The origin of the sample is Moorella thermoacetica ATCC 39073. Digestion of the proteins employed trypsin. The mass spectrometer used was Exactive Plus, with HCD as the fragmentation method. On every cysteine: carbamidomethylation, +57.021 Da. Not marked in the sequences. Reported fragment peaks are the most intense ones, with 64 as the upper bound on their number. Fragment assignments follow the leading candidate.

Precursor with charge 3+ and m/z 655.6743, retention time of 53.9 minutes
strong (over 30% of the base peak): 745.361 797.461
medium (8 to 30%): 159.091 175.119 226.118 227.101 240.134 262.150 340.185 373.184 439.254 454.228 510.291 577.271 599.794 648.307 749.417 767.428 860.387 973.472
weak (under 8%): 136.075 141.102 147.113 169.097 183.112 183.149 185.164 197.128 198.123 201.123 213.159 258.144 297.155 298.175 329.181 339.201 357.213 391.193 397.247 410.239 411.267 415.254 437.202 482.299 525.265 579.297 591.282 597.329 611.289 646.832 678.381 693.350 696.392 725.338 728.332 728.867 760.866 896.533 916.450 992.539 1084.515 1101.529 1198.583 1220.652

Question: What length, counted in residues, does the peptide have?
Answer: The peptide has 17 residues.

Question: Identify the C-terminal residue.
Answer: Arginine (R)

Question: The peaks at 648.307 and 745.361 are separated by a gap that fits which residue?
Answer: Difference 97.054, in line with proline (P) (residue mass 97.053).

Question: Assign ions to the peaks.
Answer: 175.119 y1, 262.150 y2, 391.193 y3, 577.271 y4, 648.307 y5, 745.361 y6, 373.184 y6^2, 860.387 y7, 973.472 y8, 1101.529 y9, 1198.583 y10, 599.794 y10^2, 258.144 b2, 597.329 b5, 696.392 b6, 767.428 b7, 992.539 b9, 1220.652 b11, 728.332 y6-17, 591.282 y10-17^2, 240.134 b2-18, 169.097 b3-18^2, 678.381 b6-18, 340.185 b6-17^2, 749.417 b7-18, 185.164 internal LV-28, 198.123 internal PQ-28, 213.159 internal LV, 226.118 internal PQ, 227.101 internal PE, 297.155 internal APQ, 339.201 internal PQL, 410.239 internal APQL, 439.254 internal PELV, 454.228 internal PQLD, 510.291 internal PELVA, 159.091 immonium W

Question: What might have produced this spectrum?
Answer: EKPELVAPQLDPAWESR
Confidence in the match: secure

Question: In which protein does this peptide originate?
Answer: Polyribonucleotide nucleotidyltransferase (pnp, Q2RJL9), residues 234 to 250 (not unique: other genes encoding it, 1).

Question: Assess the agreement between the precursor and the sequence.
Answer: With a calculated m/z of 655.6741, the error comes to +0.4 ppm.

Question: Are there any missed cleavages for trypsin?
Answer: No missed sites.